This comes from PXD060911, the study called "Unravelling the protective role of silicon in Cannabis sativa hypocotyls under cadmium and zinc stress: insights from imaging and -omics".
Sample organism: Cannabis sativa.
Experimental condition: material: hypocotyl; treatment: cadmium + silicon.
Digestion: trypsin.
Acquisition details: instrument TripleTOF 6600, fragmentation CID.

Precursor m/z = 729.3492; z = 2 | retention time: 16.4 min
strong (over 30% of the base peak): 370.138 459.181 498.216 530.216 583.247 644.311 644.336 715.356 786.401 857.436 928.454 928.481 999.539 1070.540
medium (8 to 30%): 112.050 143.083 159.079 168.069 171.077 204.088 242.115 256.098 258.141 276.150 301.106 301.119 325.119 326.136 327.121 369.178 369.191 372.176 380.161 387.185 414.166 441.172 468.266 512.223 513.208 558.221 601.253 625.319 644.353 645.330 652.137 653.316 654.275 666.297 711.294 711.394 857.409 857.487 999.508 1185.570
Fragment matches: 159.079 [b2] | 258.141 [y2-H2O] | 276.150 [y2] | 369.178 [internal-PAAE] | 370.138 [b5-H2O] | 387.185 [y3-H2O] | 441.172 [b6-H2O] | 459.181 [b6] | 498.216 [internal-PAAEE] | 530.216 [b7] | 583.247 [b8-H2O] | 601.253 [b8] | 644.336 [y6] | 654.275 [b9-H2O] | 715.356 [y7] | 786.401 [y8] | 857.436 [y9] | 928.481 [y10] | 999.508 [y11] | 1070.540 [y12] | 1185.570 [y13]
Match: SAGGDAAAAAAPAAEEK - confident, 99%
Modifications: none; Backbone bonds with an ion: 10 of 16; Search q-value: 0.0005; Measured neutral mass: 1456.684 Da